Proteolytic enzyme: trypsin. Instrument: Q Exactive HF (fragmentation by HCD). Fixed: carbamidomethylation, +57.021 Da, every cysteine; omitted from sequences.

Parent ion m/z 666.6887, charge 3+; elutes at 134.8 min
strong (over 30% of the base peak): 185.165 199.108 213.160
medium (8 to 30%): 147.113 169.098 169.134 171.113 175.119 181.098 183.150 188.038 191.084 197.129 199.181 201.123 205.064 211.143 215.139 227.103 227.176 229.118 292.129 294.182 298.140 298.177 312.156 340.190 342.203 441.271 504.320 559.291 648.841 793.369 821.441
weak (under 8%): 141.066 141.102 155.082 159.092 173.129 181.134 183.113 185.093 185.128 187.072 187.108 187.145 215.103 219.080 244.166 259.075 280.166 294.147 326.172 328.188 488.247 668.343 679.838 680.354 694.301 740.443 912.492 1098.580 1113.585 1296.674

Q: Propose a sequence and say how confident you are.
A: VIYQPTPTWGN[Deamidated]HVPIFK
Probability correct: 95%

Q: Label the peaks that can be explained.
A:
mz,ion
147.113,y1
159.092,imm(W)
185.165,a2
213.160,b2
294.182,y2
504.320,y4
648.841,y11++
740.443,y6
912.492,y8
1098.580,y9
1296.674,y11

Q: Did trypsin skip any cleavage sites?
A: Missed cleavages: none.

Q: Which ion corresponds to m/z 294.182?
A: m/z 294.182 represents y2, namely the last 2 residues (FK), charge 1+.